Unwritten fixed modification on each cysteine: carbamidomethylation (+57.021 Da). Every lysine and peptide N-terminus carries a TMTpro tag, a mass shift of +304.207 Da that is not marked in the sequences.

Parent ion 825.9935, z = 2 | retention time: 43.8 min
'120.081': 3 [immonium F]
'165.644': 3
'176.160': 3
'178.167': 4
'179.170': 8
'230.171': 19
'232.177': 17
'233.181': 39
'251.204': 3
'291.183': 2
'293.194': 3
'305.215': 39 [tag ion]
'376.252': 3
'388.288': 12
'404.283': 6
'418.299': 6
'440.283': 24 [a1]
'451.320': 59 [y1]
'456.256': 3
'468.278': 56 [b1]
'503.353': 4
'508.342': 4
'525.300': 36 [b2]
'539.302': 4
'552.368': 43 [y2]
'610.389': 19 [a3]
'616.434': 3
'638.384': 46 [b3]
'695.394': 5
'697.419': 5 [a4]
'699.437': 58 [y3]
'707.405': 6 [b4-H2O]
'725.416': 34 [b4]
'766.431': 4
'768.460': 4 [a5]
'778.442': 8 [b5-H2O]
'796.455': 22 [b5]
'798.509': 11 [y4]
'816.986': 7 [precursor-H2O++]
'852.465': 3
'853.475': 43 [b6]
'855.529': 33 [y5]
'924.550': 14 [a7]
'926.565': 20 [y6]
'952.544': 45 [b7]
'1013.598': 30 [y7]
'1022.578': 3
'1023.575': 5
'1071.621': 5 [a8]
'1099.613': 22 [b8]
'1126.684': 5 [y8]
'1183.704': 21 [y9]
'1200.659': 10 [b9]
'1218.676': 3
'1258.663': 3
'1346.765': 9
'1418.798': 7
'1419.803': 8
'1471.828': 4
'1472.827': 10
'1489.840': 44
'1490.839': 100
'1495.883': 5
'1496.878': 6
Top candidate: YGLSAGVFTK
ID confidence: 99%
Alternative assignments: n/a
Chemical formula: C65[13C]14H125N13[15N]4O20 | Theoretical neutral mass: 1649.9638 Da | Intensity explained: 66% | Bond coverage: 9 of 9 | Source protein: Aldehyde dehydrogenase 1A1 (ALDH1A1, P00352) | Taxon: Homo sapiens | Cleavage: one end was not made by the enzyme | Order not shown by the fragments: none

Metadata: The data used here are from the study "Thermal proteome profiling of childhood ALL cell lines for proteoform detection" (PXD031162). Sample origin: Homo sapiens. Conditions of this sample: material: cells; health: childhood B cell precursor acute lymphoblastic leukemia; extract: soluble protein after heat treatment; fraction: 56. The protein sample was treated with trypsin for digestion. Setup: Q Exactive HF, HCD.